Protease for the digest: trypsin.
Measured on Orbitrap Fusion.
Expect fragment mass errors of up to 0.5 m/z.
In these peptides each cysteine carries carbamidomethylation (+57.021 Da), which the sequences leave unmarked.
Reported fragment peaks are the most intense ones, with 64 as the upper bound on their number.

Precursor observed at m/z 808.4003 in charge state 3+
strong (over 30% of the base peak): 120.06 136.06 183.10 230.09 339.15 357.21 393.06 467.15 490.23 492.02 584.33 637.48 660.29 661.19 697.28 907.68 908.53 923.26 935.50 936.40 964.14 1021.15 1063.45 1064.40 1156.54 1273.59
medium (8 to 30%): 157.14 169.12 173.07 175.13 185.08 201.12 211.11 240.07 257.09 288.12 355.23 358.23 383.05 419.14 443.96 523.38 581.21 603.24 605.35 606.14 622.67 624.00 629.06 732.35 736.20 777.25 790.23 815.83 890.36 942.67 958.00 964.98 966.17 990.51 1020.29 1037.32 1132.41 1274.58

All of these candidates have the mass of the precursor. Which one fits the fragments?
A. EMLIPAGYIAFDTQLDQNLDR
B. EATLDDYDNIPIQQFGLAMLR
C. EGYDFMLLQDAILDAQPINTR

It's B: EATLDDYDNIPIQQFGLAMLR. Matched b and y ions by option: 2 for A, 14 for B and 3 for C.

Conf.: almost certain
Marked peaks: 175.13: y1, 288.12: y2, 419.14: y3, 490.23: y4, 603.24: y5, 660.29: y6, 935.50: y8, 1063.45: y9, 1273.59: y11, 637.48: y11²⁺, 890.36: y15²⁺, 923.26: b8, 1037.32: b9, 790.23: b7-H2O, 1020.29: b9-NH3, 1132.41: b10-H2O, 173.07: a2, 120.06: F immonium, 136.06: Y immonium, 661.19: y6 iso1, 936.40: y8 iso1, 1064.40: y9 iso1, 1274.58: y11 iso1